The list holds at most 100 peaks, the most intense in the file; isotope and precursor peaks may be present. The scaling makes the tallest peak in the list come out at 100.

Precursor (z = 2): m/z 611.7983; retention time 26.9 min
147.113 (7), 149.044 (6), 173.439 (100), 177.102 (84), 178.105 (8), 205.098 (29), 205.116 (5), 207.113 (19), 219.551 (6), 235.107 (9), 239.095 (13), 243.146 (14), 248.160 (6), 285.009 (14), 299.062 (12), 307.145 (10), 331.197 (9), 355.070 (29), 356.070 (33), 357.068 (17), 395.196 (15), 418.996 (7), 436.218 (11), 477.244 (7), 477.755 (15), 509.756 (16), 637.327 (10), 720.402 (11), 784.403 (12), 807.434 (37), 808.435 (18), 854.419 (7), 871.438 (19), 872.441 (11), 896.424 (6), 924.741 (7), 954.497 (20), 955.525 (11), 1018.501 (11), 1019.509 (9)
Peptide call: GFFSFNKM[+15.9949]TK [high]
PTMs: oxidation on M8
Molecular formula: C57H83N13O15S
Monoisotopic mass: 1221.5852 Da
Bonds covered: 7 of 9
Taxon: Clostridioides difficile
Measured neutral mass: 1221.582 Da
Order not fixed by the main ion series: G1-F2, N6-K7
Explained peaks: 147.113: y1 | 177.102: a2 | 178.105: a2 M+1 | 205.098: b2 | 248.160: y2 | 331.197: y3-CH4SO | 395.196: y3 | 436.218: y7(2+) | 477.244: internal SFNK | 477.755: y8-CH4SO(2+) | 509.756: y8(2+) | 637.327: y5 | 720.402: y6-CH4SO | 784.403: y6 | 807.434: y7-CH4SO | 808.435: y7-CH4SO M+1 | 854.419: y7-NH3 | 871.438: y7 | 872.441: y7 M+1 | 1018.501: y8 | 1019.509: y8 M+1

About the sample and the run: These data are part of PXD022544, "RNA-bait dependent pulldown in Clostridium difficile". The biological material was derived from Clostridioides difficile 630. RNA-binding proteins of Clostridium difficile strain 630 were captured from cell lysate with biotinylated bait RNAs on streptavidin beads and identified by mass spectrometry. Sample conditions: strain: 630; material: cell lysate; extract: RNA-bait pull-down eluate (streptavidin beads). Enzyme used for proteolysis: trypsin. Fragmentation was carried out by HCD, with Orbitrap Fusion as the instrument.